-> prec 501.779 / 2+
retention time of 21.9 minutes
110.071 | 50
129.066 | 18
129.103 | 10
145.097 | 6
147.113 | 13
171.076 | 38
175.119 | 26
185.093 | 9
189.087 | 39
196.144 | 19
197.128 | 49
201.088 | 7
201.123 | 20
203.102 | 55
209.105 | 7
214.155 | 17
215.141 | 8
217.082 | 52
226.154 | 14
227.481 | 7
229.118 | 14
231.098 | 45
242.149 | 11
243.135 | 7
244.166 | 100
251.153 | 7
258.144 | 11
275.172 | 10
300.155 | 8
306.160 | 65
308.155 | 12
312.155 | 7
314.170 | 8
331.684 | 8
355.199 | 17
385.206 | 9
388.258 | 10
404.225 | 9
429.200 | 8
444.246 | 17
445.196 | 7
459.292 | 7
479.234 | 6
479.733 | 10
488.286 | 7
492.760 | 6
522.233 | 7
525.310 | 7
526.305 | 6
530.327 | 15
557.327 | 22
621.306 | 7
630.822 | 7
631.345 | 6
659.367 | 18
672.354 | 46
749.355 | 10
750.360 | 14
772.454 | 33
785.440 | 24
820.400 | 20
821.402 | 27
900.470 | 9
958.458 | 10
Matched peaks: 147.113 = y1+; 275.172 = y2+; 388.258 = y3+; 459.292 = y4+; 530.327 = y5+; 659.367 = y6+; 772.454 = y7+; 231.098 = b2+; 129.103 = y1-H2O+; 258.144 = y2-NH3+; 203.102 = a2+
Candidate sequences:
* TELEAALQK [99%]
Mods: none
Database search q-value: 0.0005
From protein: KRT4 protein (KRT4, A4IFP2)
Organism: Bos taurus
Neutral mass: 1001.543 Da
Stretches of unproven order: T1-E2

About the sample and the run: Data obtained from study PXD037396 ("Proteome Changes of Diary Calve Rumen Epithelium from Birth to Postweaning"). In terms of species, the sample is from Bos taurus. Protease: trypsin. The instrument in this experiment was Q Exactive HF; ions were fragmented by HCD.